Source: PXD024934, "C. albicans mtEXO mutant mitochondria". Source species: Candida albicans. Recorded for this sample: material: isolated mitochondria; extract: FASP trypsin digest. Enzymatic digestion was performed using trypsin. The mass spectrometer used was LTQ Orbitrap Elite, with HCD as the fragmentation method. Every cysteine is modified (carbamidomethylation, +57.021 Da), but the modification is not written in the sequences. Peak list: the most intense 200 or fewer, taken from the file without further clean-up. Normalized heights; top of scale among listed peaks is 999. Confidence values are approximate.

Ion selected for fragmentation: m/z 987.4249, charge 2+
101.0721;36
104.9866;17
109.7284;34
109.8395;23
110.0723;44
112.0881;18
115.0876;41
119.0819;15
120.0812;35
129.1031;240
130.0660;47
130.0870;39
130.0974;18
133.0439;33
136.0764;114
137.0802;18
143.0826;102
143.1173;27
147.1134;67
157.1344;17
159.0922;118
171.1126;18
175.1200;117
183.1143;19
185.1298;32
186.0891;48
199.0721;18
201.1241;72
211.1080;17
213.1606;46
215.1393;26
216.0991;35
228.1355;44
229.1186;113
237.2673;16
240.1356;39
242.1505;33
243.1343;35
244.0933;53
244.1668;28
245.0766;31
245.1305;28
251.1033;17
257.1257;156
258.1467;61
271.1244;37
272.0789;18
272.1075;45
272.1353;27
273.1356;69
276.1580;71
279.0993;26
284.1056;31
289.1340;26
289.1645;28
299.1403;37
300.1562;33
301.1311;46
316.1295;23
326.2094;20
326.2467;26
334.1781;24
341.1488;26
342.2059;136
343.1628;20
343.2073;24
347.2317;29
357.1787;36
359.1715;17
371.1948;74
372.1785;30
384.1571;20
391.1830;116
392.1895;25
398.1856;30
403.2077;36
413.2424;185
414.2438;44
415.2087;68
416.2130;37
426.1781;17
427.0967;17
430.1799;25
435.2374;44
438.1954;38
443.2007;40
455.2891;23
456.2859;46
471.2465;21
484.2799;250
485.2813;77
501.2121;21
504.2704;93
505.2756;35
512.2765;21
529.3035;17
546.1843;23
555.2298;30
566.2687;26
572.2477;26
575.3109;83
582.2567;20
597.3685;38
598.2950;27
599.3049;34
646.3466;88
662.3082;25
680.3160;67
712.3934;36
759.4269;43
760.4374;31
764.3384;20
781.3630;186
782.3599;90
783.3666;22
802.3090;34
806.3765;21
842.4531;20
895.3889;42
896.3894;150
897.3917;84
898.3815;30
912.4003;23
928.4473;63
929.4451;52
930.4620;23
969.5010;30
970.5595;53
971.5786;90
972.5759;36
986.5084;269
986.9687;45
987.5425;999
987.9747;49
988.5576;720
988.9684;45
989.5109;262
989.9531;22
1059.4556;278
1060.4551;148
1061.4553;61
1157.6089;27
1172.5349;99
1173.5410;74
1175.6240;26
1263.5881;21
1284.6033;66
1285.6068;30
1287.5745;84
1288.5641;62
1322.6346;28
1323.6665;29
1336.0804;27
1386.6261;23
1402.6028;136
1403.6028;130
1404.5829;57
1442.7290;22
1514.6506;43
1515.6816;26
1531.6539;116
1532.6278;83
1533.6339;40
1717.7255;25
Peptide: AANWEDDIYDTNYNNR
Chance of being right: 0.99
Molecular formula: C84H116N24O32 | Theoretical neutral mass: 1972.8187 Da | Error: +8.4 ppm | Intensity explained: 28% | Bonds covered: 14 of 15 | Protein: SH3 domain-containing protein (CAALFM_C204850CA, A0A1D8PH89) | Taxon: Candida albicans
Marked peaks:
175.1200,y1
289.1645,y2
403.2077,y3
566.2687,y4
680.3160,y5
781.3630,y6
896.3894,y7
1059.4556,y8
1172.5349,y9
1287.5745,y10
1402.6028,y11
1531.6539,y12
1717.7255,y13
143.0826,b2
257.1257,b3
443.2007,b4
572.2477,b5
802.3090,b7
272.1353,y2-NH3
764.3384,y6-NH3
426.1781,b4-NH3
555.2298,b5-NH3
115.0876,a2
415.2087,a4
501.2121,int. ANWE
546.1843,int. WEDD
112.0881,imm R-NH3
136.0764,imm Y
159.0922,imm W
137.0802,imm Y 13C
416.2130,a4 13C
782.3599,y6 13C
783.3666,y6 13C2
897.3917,y7 13C
1060.4551,y8 13C
1061.4553,y8 13C2
1173.5410,y9 13C
1403.6028,y11 13C